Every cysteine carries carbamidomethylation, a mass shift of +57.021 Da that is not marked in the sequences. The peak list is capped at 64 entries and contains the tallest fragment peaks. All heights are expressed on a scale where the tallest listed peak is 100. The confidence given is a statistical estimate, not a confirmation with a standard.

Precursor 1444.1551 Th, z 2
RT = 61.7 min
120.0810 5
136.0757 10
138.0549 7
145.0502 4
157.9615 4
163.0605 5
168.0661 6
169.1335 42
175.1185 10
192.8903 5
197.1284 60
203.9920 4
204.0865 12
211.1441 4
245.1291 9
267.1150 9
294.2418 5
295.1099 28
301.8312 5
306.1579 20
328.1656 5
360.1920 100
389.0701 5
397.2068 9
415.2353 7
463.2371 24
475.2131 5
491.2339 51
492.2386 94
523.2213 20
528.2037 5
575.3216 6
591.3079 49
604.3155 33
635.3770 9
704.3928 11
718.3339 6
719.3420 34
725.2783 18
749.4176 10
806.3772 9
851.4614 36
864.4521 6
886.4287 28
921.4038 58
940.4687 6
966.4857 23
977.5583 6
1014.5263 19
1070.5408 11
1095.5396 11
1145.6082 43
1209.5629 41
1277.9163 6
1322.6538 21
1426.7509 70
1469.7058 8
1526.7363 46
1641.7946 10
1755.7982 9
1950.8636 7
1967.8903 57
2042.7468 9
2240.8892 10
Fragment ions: 175.1185 (y1+); 306.1579 (y2+); 492.2386 (y3+); 591.3079 (y4+); 704.3928 (y5+); 851.4614 (y6+); 966.4857 (y7+); 1095.5396 (y8+); 1209.5629 (y9+); 1322.6538 (y10+); 1469.7058 (y11+); 1526.7363 (y12+); 197.1284 (b2+); 360.1920 (b3+); 491.2339 (b4+); 604.3155 (b5+); 719.3420 (b6+); 806.3772 (b7+); 921.4038 (b8+); 475.2131 (y3-NH3+); 169.1335 (a2+); 463.2371 (a4+); 267.1150 (int(YM-CO)); 295.1099 (int(YM)); 523.2213 (int(YMLD)); 120.0810 (F immonium); 136.0757 (Y immonium)
Matches:
1. PVYMLDSDPDNNGFINEDFIVWMR (prob. 0.99)
Modified residues: none; Formula: C130H187N31O40S2; Theoretical neutral mass: 2886.2993 Da; Intensity explained: 66%; Bond coverage: 19 of 23; Neutral mass: 2886.296 Da

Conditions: Taxon: Homo sapiens. The enzyme used for digestion was trypsin. Ions fragmented via HCD.